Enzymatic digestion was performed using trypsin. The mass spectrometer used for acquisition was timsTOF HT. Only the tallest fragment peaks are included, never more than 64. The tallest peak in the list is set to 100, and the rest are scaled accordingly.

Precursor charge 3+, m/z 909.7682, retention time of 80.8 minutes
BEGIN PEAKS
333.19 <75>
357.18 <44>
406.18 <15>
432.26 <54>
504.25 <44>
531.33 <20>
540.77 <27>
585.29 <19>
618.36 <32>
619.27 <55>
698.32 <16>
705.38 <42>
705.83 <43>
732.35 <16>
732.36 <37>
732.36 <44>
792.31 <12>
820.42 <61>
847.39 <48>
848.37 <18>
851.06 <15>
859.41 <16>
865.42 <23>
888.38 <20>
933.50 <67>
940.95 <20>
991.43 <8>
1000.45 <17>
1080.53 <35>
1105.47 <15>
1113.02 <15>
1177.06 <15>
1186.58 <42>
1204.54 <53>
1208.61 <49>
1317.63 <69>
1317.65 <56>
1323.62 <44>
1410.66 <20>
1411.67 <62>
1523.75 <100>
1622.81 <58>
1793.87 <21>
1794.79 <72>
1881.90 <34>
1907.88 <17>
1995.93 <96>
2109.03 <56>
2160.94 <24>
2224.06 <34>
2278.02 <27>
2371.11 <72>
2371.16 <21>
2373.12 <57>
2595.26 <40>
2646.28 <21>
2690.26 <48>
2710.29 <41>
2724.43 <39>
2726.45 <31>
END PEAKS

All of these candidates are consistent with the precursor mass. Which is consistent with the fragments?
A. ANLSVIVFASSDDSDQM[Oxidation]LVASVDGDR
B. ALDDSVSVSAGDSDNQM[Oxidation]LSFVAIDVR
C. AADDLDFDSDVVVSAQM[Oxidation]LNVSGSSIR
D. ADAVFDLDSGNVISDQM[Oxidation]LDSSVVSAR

The answer is D.

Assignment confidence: 99%
Peaks accounted for:
y3: 333.19
b4: 357.18
y4: 432.26
b5: 504.25
y5: 531.33
y10++: 540.77
y6: 618.36
b6: 619.27
y7: 705.38
y13++: 705.83
b7: 732.36
y8: 820.42
b8: 847.39
y9: 933.50
y18++: 940.95
b10: 991.43
y10: 1080.53
b11: 1105.47
y22-H2O++: 1177.06
b12: 1204.54
y11: 1208.61
b13: 1317.63
y12: 1323.62
y13: 1410.66
y14: 1523.75
y15: 1622.81
y17: 1793.87
b17: 1794.79
b18: 1907.88
y19: 1995.93
y20: 2109.03
y21: 2224.06
b22-H2O: 2278.02
y22: 2371.11